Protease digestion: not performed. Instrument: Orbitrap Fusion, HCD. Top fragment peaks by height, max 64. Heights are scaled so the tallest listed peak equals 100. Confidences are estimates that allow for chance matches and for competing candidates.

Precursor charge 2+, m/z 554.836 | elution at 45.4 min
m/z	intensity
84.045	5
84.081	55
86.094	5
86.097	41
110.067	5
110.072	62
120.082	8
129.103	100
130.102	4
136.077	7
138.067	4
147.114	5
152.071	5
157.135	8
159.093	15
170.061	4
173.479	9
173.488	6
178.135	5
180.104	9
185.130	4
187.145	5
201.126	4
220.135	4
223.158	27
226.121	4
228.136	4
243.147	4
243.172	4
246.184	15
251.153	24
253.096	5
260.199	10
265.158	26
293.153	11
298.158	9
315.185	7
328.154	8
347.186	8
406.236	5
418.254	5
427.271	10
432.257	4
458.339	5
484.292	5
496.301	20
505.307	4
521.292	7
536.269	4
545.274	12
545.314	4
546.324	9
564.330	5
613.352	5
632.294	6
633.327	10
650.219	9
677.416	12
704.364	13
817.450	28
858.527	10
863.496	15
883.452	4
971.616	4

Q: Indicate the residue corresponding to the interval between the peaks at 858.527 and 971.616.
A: With a residue mass of 113.084, leucine or isoleucine (L/I) matches the gap of 113.089.

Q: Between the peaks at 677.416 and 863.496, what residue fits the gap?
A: They sit 186.080 apart, and that matches tryptophan (W) (residue mass 186.079).

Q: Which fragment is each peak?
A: 246.184 -> y(2) +KV, 858.527 -> y(7), 971.616 -> y(8) +L, 251.153 -> b(2) +HL, 564.330 -> b(5) +NKA, 677.416 -> b(6) +L, 863.496 -> b(7) +W, 496.301 -> b(8)(2+) +K, 347.186 -> b(3)-18, 223.158 -> a(2), 546.324 -> parent-17(2+), 427.271 -> internal-LNKA, 84.081 -> imm(K-17), 86.097 -> imm(L/I), 110.072 -> imm(H), 159.093 -> imm(W)

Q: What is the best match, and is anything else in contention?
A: HLNKALWKV (near certain)